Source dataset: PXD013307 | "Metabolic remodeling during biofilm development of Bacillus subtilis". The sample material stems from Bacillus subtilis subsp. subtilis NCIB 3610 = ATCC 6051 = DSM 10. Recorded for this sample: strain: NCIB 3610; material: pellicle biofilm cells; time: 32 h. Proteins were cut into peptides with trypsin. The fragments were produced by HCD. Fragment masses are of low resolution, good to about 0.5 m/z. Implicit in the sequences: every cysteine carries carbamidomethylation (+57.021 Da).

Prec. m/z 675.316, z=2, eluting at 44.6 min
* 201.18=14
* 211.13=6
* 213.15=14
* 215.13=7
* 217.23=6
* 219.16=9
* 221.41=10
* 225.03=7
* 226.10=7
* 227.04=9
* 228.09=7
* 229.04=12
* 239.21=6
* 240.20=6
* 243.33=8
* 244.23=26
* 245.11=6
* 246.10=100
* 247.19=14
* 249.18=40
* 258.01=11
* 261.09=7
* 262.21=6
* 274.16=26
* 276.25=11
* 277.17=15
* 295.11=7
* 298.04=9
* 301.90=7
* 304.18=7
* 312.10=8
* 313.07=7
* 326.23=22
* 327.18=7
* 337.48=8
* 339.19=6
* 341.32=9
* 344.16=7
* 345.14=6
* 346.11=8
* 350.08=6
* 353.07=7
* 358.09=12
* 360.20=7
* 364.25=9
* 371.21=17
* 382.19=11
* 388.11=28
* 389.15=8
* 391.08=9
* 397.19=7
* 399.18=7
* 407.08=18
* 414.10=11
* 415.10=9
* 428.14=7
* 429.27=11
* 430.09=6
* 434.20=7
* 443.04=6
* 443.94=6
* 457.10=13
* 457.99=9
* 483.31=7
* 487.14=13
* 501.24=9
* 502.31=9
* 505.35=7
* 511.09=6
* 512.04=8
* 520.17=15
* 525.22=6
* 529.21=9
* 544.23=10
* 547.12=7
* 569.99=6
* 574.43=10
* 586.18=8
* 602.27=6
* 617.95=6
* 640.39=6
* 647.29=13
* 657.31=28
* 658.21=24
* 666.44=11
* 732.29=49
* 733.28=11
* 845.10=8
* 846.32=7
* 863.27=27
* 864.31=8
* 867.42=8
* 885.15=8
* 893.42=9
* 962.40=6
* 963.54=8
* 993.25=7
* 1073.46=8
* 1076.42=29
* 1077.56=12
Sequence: CINVMPDIMEK - very high, 99%
Modifications: only the fixed ones; Calculated monoisotopic mass: 1348.6189 Da; Source protein: Uncharacterized HTH-type transcriptional regulator YbfI (ybfI, O31449); Protein positions: 85-95; Species: Bacillus subtilis; Observed mass: 1348.617 Da
Assignments: {"a2": 246.10, "y2-H2O": 258.01, "b2": 274.16, "b3": 388.11, "y3": 407.08, "b4": 487.14, "y4": 520.17, "p-H2O 2+": 666.44, "y6": 732.29, "y6 isotope": 733.28, "y7": 863.27, "y7 isotope": 864.31, "y8": 962.40, "y9": 1076.42, "y9 isotope": 1077.56}